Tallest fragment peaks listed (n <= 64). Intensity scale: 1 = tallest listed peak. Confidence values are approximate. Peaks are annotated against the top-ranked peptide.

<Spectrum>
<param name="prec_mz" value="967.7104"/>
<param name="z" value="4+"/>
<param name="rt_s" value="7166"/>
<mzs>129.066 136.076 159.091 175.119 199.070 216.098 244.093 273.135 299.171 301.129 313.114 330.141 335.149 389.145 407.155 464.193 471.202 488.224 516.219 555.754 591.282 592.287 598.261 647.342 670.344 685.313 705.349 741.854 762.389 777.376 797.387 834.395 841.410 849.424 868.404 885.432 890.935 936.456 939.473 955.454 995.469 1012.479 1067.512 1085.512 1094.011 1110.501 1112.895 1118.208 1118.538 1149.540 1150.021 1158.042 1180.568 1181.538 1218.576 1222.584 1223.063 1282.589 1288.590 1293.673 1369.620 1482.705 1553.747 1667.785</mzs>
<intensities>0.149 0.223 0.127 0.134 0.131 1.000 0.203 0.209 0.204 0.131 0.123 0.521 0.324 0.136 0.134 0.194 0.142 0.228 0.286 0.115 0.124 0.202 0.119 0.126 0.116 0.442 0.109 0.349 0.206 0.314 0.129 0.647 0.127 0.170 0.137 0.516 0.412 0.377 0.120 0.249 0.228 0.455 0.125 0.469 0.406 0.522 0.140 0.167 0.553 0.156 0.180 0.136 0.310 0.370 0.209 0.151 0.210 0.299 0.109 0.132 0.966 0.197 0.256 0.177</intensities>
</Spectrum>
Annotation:
216.098  b2
1369.620  y12
834.395  y15 2+
1118.538  y29 3+ iso1
1110.501  y9
330.141  b3
885.432  b7
1012.479  y18 2+
685.313  y12 2+
890.935  y16 2+
1094.011  y19 2+
936.456  y8
1181.538  y10
741.854  y13 2+
335.149  y2
777.376  b13 2+
1282.589  y11
516.219  b4
1553.747  b13
955.454  y17 2+
488.224  a4
136.076  immonium Y
273.135  internal-NW-CO
762.389  y6
299.171  internal-INA
244.093  internal-NE
592.287  y4
1482.705  y13
464.193  y3
1667.785  y15
849.424  y7
1118.208  y29 3+
1149.540  b19-NH3 2+
868.404  b7-NH3
1158.042  b19 2+
389.145  internal-YNE-H2O
175.119  y1
407.155  internal-YNE
1293.673  b11
199.070  b2-NH3
301.129  internal-NW
841.410  b14 2+
159.091  immonium W
647.342  b11 2+
313.114  b3-NH3
598.261  b5-NH3
555.754  y9 2+
Sequences that fit:
* TNNWVNRPPTLMEQYNEINAISTAC[+71.0371]SSGLKEC[+57.0215]R 90%
Mods: propionamide on C25 and carbamidomethylation on C32
Theoretical neutral mass: 3866.8138 Da
Mass error: -0.3 ppm
Explained intensity: 82%
Backbone bonds with an ion: 24 of 32
Residues the ladder does not order: T1-N2, V5-R7, P8-L11, M12-E13, G28-L29

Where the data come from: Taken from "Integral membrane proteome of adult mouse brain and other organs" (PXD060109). The sample comes from Mus musculus. Conditions of this sample: genotype: wild type; material: intestine; extract: integral membrane fraction (carbonate-extracted); time: adult. Protein cleavage by trypsin.